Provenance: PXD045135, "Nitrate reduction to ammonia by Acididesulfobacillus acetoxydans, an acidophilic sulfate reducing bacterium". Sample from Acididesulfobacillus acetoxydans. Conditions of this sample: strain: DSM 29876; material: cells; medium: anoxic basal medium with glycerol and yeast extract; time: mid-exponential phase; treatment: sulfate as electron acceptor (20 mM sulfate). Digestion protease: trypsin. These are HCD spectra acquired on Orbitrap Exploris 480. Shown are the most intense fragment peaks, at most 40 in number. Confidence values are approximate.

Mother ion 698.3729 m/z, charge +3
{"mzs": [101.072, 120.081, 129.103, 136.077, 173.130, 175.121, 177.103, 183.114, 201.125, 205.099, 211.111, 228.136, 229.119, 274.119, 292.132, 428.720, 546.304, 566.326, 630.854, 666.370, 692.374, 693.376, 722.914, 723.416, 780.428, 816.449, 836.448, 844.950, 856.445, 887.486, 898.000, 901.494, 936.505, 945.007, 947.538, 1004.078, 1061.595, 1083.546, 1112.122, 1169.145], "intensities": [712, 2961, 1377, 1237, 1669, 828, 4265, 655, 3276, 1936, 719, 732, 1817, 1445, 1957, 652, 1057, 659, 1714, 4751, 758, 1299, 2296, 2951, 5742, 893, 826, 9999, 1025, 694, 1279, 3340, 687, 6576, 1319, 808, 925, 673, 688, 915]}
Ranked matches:
1. GFSLEDIAEITGLSRETVR - firm
Mods: none; Monoisotopic mass: 2092.0800 Da; Mass error: +8.0 ppm; Matched intensity: 77%; Protein: PD-(D/E)XK nuclease family transposase (DEACI_2070, A0A8S0W5I3); Protein positions: 271-289; Taxon: Acididesulfobacillus acetoxydans; Precursor neutral mass: 2092.097 Da; Residues the ladder does not order: G1-F2, I10-V18
Peak identities:
| m/z | ion |
|---|---|
| 175.121 | y1 +R |
| 566.326 | y10²⁺ |
| 630.854 | y11²⁺ +E |
| 666.370 | y12²⁺ +A |
| 722.914 | y13²⁺ +I |
| 780.428 | y14²⁺ +D |
| 844.950 | y15²⁺ +E |
| 901.494 | y16²⁺ +L |
| 945.007 | y17²⁺ +S |
| 205.099 | b2 +GF |
| 292.132 | b3 +S |
| 936.505 | y17-NH3²⁺ |
| 274.119 | b3-H2O |
| 177.103 | a2 |
| 692.374 | prec-H2O³⁺ |
| 173.130 | int. SL-CO |
| 183.114 | int. SL-H2O |
| 201.125 | int. SL |
| 229.119 | int. DI |
| 120.081 | imm(F) |
| 723.416 | y13²⁺ iso1 |